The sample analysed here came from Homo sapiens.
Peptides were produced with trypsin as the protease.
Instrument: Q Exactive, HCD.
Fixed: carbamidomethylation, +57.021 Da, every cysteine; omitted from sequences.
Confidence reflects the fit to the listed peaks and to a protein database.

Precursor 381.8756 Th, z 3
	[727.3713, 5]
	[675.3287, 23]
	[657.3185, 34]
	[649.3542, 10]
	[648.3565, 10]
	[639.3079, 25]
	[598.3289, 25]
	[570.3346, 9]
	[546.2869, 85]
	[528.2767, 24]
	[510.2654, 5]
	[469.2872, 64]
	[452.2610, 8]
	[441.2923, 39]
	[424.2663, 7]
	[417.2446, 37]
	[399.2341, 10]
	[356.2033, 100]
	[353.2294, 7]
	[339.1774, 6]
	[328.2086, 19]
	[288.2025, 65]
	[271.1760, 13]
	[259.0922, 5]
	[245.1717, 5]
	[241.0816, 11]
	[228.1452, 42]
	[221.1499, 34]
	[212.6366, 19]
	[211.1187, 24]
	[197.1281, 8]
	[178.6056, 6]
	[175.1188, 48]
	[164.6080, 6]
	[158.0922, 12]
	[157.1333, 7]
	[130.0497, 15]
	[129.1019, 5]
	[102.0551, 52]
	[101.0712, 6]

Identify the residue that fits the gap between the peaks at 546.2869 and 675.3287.
Observed difference: 129.0418. Matching residue: glutamate (E). Residue mass: 129.0426.

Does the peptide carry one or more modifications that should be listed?
No, none to report.

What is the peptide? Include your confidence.
ARQLEEELR (confident)

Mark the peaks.
imm Q: 101.07
imm E: 102.06
y1-NH3: 158.09
y1: 175.12
b3^2+: 178.61
b2-NH3: 211.12
b2: 228.15
internal-EE-H2O: 241.08
internal-EE: 259.09
y2-NH3: 271.18
y2: 288.20
a3: 328.21
b3-NH3: 339.18
b3: 356.20
y3-H2O: 399.23
y3: 417.24
a4: 441.29
b4-NH3: 452.26
b4: 469.29
y4-H2O: 528.28
y4: 546.29
a5: 570.33
b5: 598.33
y5-H2O: 657.32
y5: 675.33
b6: 727.37

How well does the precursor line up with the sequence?
m/z (calc) = 381.8754; error = +0.5 ppm.

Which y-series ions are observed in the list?
y1, y2, y3, y4 and y5.